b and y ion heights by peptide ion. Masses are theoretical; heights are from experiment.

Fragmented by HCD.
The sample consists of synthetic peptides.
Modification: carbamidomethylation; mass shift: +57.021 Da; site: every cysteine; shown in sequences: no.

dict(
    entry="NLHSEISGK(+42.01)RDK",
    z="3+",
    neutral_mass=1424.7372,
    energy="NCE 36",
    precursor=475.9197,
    mass=[732.40, 645.37, 599.81, 531.28, 1061.56, 845.48, 366.70, 147.11, 581.27, 423.25, 365.19, 974.53, 323.19, 228.13, 418.24, 452.23, 487.77, 694.35, 262.14, 294.68, 582.81],
    y=[1000, 510, 480, 430, 340, 330, 310, 280, 240, 210, 180, 170, 130, 110, 90, 90, 30, 30, 20, 20, 20],
    annotation=["y6", "y5", "y10^2", "y9^2", "y9", "y7", "y6^2", "y1", "b5", "y7^2", "b3", "y8", "y5^2", "b2", "y3", "b4", "y8^2", "b6", "y2", "y4^2", "b10^2"]
)

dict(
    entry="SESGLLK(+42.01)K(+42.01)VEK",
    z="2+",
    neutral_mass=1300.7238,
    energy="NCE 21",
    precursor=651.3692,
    mass=[543.33, 828.52, 715.43, 1085.66, 217.08, 545.33, 998.62, 474.22, 1155.63, 147.11, 276.16, 587.30, 304.11, 757.41, 1026.58, 941.60, 375.22, 927.51, 361.14, 471.31, 499.82, 607.85, 414.76],
    y=[1000, 730, 690, 570, 380, 330, 300, 250, 240, 200, 200, 200, 170, 160, 150, 140, 110, 100, 80, 40, 40, 40, 30],
    annotation=["y9^2", "y6", "y5", "y9", "b2", "y4", "y8", "b5", "b10", "y1", "y2", "b6", "b3", "b7", "b9", "y7", "y3", "b8", "b4", "y7^2", "y8^2", "y10^2", "y6^2"]
)

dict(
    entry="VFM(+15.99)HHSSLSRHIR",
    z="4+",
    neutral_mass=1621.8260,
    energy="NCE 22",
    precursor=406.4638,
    mass=[508.59, 459.57, 410.56, 615.33, 546.80, 478.28, 364.87, 247.14, 400.20, 434.76, 175.12, 334.65],
    y=[1000, 440, 100, 100, 90, 80, 50, 30, 20, 20, 10, 10],
    annotation=["y12^3", "y11^3", "y10^3", "y10^2", "y9^2", "y8^2", "y9^3", "b2", "b10^3", "y7^2", "y1", "b5^2"]
)

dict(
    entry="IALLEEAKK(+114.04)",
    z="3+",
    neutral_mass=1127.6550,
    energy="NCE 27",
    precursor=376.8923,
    mass=[185.13, 718.37, 831.46, 589.33, 460.29, 298.21, 389.25, 261.16, 416.23, 472.77, 944.54],
    y=[1000, 940, 530, 450, 270, 210, 180, 160, 130, 30, 20],
    annotation=["b2", "y5", "y6", "y4", "y3", "b3", "y2", "y1", "y6^2", "y7^2", "y7"]
)

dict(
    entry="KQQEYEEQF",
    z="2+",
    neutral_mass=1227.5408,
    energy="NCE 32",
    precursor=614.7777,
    mass=[806.37, 166.09, 935.41, 677.33, 514.26, 385.22, 1063.47, 294.14, 257.16],
    y=[1000, 970, 580, 560, 380, 260, 220, 140, 130],
    annotation=["b6", "y1", "b7", "b5", "b4", "b3", "b8", "y2", "b2"]
)

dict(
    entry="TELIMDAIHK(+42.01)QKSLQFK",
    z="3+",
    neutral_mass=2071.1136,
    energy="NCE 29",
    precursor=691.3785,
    mass=[808.43, 231.10, 921.52, 864.98, 344.18, 742.91, 685.40, 593.34, 1048.61, 294.18, 1185.67, 457.27, 622.36, 878.51, 147.11, 649.88, 422.24, 750.45, 986.04, 524.81, 661.84, 1298.76, 1322.68],
    y=[1000, 930, 770, 690, 460, 270, 160, 130, 100, 90, 80, 60, 60, 60, 50, 50, 40, 40, 30, 20, 10, 10, 10],
    annotation=["y13^2", "b2", "y15^2", "y14^2", "b3", "y12^2", "y11^2", "y9^2", "y8", "y2", "y9", "b4", "y5", "y7", "y1", "y10^2", "y3", "y6", "y16^2", "y8^2", "b11^2", "y10", "b11"]
)

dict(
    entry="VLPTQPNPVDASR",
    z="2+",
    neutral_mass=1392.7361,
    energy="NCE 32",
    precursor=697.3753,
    mass=[855.43, 591.30, 1181.59, 644.34, 333.19, 1084.54, 428.22, 983.49, 213.16, 448.22, 758.38, 492.25, 647.84, 175.12, 262.15, 322.67, 379.69],
    y=[1000, 280, 170, 160, 120, 70, 60, 60, 50, 50, 50, 30, 30, 20, 20, 20, 10],
    annotation=["y8", "y11^2", "y11", "y6", "y3", "y10", "y8^2", "y9", "b2", "y4", "y7", "y9^2", "y12^2", "y1", "y2", "y6^2", "y7^2"]
)

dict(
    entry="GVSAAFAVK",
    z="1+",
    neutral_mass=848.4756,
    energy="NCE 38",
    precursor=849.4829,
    mass=[147.11, 244.13, 246.18, 317.22, 386.20, 464.29, 157.10, 315.17, 533.27, 535.32, 604.31, 693.39, 606.36],
    y=[1000, 869, 855, 776, 763, 658, 592, 553, 263, 250, 132, 118, 79],
    annotation=["y1", "b3", "y2", "y3", "b5", "y4", "b2", "b4", "b6", "y5", "b7", "y7", "y6"]
)